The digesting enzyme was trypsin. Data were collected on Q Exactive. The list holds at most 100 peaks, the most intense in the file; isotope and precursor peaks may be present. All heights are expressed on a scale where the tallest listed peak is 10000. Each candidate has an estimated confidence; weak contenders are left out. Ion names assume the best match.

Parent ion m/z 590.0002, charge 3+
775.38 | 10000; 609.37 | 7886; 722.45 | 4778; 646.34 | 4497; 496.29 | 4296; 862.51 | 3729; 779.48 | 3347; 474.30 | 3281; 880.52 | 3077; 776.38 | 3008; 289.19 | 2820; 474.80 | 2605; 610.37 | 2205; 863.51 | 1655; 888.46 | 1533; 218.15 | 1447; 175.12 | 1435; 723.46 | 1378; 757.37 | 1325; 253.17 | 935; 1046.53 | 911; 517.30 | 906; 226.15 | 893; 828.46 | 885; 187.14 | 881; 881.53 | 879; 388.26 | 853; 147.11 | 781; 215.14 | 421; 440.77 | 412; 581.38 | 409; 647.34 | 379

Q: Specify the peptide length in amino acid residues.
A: It contains 16 residues.

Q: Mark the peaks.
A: 147.11 (y1); 218.15 (y2); 289.19 (y3); 388.26 (y4); 517.30 (y5); 646.34 (y6); 775.38 (y7); 888.46 (y8); 1046.53 (y10); 496.29 (b4); 609.37 (b5); 722.45 (b6); 779.48 (b7); 880.52 (b8); 440.77 (b8²⁺); 757.37 (y7-H2O); 253.17 (b2-NH3); 175.12 (b3-H2O²⁺); 862.51 (b8-H2O); 581.38 (a5); 187.14 (int(TI-CO)); 215.14 (int(TI)); 610.37 (b5+i); 647.34 (y6+i); 723.46 (b6+i); 776.38 (y7+i); 863.51 (b8-H2O+i); 881.53 (b8+i)

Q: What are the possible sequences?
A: LRPEILGTIQ(deam)EEVAAK (confidence 0.99)

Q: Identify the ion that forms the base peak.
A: The peak at m/z 775.38 belongs to y7, i.e. the last 7 residues (QEEVAAK), charge 1+.